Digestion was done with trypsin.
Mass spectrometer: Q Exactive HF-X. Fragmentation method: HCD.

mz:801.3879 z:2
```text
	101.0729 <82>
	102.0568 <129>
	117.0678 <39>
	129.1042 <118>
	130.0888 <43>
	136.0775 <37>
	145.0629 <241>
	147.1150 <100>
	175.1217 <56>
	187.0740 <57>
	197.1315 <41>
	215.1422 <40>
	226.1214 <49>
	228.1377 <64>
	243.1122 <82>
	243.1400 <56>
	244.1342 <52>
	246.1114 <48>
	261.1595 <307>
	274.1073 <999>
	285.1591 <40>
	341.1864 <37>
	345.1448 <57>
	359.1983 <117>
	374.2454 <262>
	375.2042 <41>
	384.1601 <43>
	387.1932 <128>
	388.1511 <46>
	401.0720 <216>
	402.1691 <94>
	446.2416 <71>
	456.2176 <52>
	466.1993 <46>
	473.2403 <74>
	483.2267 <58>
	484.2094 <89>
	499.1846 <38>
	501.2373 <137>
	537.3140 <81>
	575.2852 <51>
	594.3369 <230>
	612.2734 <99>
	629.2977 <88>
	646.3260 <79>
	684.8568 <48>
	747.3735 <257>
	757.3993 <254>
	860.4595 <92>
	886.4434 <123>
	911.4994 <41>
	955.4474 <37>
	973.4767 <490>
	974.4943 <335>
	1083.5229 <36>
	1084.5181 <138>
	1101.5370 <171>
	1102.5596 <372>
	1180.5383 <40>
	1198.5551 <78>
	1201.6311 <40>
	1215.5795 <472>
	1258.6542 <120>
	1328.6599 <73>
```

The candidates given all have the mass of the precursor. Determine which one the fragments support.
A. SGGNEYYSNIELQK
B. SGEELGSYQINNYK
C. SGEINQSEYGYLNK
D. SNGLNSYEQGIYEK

Candidate C.

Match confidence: 99%
Ions assigned: b3 at 274.1073, y8 at 973.4767, y10 at 1215.5795, y2 at 261.1595, y3 at 374.2454, y6 at 757.3993, b2 at 145.0629, y5 at 594.3369, y9 at 1101.5370, y9-NH3 at 1084.5181, b5 at 501.2373, imm(E) at 102.0568, b4 at 387.1932, y7 at 886.4434, y1-H2O at 129.1042, a4 at 359.1983, y1 at 147.1150, b6-NH3 at 612.2734, b5-NH3 at 484.2094, b6 at 629.2977, imm(Q) at 101.0729, internal-NQ at 243.1122, y4 at 537.3140, y10-NH3 at 1198.5551, a5 at 473.2403, y11 at 1328.6599, internal-IN at 228.1377, b5-H2O at 483.2267, internal-GE at 187.0740, y2-NH3 at 244.1342, a3 at 246.1114, internal-YGY at 384.1601, y1-NH3 at 130.0888, a2 at 117.0678, imm(Y) at 136.0775, y9-H2O at 1083.5229
Likely also present: TDQGVQNLTAEAAER, 2+, precursor 801.90. Ions: y1 at 175.1217, b3 at 345.1448, y3 at 375.2042, b4 at 402.1691, y4 at 446.2416, y5 at 575.2852, y6 at 646.3260, y7 at 747.3735, y8 at 860.4595, y10 at 1102.5596, y11 at 1201.6311, y12 at 1258.6542